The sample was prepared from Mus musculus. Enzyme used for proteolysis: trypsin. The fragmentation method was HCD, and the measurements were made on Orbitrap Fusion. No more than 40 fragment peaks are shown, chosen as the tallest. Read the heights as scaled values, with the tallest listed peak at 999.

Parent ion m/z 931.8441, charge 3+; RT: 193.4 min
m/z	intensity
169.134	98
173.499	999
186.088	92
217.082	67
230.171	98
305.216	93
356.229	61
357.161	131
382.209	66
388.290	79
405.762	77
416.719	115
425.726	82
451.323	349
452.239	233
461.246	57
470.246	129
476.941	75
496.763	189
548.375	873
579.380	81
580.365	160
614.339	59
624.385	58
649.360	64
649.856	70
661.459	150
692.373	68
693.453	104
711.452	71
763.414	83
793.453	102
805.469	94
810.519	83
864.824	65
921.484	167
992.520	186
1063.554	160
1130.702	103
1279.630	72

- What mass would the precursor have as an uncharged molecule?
  Subtract 1.00728 from the m/z and multiply the result by 3: 2792.510 Da.

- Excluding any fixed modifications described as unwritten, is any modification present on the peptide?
  Yes; a TMTpro tag on the N-terminus, carbamidomethylation on C17 and a TMTpro tag on K21.

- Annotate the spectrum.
  y2 at 548.375 | y1 at 451.323 | b7 at 992.520 | b6 at 921.484 | b8 at 1063.554 | y3 at 661.459 | int. PVC[Carbamidomethyl] at 357.161 | int. PVC[Carbamidomethyl]L at 470.246 | y7 at 1130.702 | whole tag at 305.216 | b4 at 763.414 | b10 at 1279.630 | b3 at 692.373 | int. GQPV at 382.209

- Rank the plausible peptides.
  {"[TMTpro]-MQQASAAASEAQGQPVC[Carbamidomethyl]LLPK[TMTpro]": 0.90}

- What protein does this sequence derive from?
  Arginyl-tRNA--protein transferase 1 (Ate1, Q9Z2A5), residues 223 to 243.

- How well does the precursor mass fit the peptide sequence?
  The theoretical m/z is 931.8343, which gives an error of +10.5 ppm.

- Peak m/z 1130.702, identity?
  m/z 1130.702 is identified as y7, representing the last 7 residues (PVCLLPK), charge 1+.